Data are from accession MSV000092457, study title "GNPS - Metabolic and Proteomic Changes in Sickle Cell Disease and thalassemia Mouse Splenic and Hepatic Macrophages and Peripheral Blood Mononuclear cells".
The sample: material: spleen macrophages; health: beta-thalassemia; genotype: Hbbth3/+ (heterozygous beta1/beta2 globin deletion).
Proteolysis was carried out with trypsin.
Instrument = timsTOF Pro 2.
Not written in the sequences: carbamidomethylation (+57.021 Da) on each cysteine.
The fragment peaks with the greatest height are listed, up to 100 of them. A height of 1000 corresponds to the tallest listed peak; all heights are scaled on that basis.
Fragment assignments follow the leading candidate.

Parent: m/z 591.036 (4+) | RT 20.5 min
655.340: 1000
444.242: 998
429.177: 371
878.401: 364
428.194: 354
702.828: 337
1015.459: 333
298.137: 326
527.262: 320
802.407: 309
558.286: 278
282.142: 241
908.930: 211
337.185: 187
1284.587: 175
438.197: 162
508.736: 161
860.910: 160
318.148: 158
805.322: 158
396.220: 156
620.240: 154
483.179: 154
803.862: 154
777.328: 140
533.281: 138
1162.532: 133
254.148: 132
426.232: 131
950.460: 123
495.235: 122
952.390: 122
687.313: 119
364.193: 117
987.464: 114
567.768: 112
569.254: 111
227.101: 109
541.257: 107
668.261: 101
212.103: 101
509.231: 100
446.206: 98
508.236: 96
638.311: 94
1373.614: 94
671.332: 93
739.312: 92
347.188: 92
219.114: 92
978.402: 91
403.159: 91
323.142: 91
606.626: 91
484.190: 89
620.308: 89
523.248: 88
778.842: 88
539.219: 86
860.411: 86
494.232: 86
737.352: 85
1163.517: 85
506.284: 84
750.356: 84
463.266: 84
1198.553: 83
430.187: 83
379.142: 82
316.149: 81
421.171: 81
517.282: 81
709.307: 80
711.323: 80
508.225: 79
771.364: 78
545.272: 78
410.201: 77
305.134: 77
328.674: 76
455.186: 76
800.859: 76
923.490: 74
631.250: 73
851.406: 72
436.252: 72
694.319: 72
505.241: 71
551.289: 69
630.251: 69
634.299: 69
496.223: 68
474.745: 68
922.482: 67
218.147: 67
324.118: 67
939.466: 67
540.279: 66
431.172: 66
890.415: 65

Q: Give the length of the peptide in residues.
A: Residue count: 21.

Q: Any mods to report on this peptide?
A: Yes, specifically oxidation on M4.

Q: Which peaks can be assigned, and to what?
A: y2 (218.147) | y3 (347.188) | y4 (444.242) | y5 (558.286) | y6 (655.340) | y7 (802.407) | y8 (939.466) | y11 (1284.587) | y12²⁺ (711.323) | y14²⁺ (803.862) | y15²⁺ (860.411) | y16²⁺ (908.930) | b4 (446.206) | b5 (545.272) | y4-H2O (426.232) | y5-H2O (540.279) | y5-NH3 (541.257) | y6-NH3 (638.311) | y15-H2O²⁺ (851.406) | b3-NH3 (282.142) | b4-H2O (428.194) | b4-NH3 (429.177) | b5-H2O (527.262) | b9-H2O (922.482) | b13-H2O²⁺ (702.828) | b14-H2O²⁺ (771.364) | a5 (517.282) | internal-PN (212.103) | internal-PE (227.101) | internal-PEA (298.137) | internal-AVM[+15.9949] (318.148) | internal-GQH (323.142) | internal-PLGQ (396.220) | internal-PNPE (438.197) | internal-HSEE (483.179) | internal-PNPEA (509.231) | internal-PLGQH (533.281) | internal-PLGQHS (620.308) | y15²⁺ 13C (860.910) | b9-H2O 13C (923.490)

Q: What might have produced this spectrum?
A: {"QAVM[+15.9949]VPLGQHSEEHFPNPEAK": "high"}

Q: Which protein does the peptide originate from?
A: Polyunsaturated fatty acid lipoxygenase ALOX15 (Alox15, P39654), residues 601 to 621.

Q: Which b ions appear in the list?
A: b4 and b5.